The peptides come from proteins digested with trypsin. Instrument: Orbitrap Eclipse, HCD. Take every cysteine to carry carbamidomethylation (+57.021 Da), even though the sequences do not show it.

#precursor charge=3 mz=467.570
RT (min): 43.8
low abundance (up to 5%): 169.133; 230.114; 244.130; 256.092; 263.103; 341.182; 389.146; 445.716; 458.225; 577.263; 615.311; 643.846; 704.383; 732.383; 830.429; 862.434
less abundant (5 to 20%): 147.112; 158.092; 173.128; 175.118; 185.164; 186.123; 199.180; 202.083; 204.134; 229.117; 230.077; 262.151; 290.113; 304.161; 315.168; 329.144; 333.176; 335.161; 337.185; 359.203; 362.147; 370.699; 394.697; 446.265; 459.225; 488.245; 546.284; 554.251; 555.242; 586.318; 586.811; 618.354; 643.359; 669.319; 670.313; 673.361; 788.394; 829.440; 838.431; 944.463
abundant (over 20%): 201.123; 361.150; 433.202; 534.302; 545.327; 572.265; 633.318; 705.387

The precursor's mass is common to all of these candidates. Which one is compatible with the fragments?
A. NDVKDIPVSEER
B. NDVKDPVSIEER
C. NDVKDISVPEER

Selected: B, NDVKDPVSIEER.

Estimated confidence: high, 99%
Ion assignments: 158.092 -> y1-NH3+, 175.118 -> y1+, 202.083 -> a2+, 230.077 -> b2+, 304.161 -> y2+, 329.144 -> b3+, 335.161 -> b6++, 341.182 -> int. KDP, 433.202 -> y3+, 458.225 -> int. DVKD, 546.284 -> y4+, 554.251 -> b5-H2O+, 555.242 -> b5-NH3+, 572.265 -> b5+, 586.318 -> y10++, 615.311 -> y5-H2O+, 633.318 -> y5+, 669.319 -> b6+, 732.383 -> y6+, 829.440 -> y7+, 944.463 -> y8+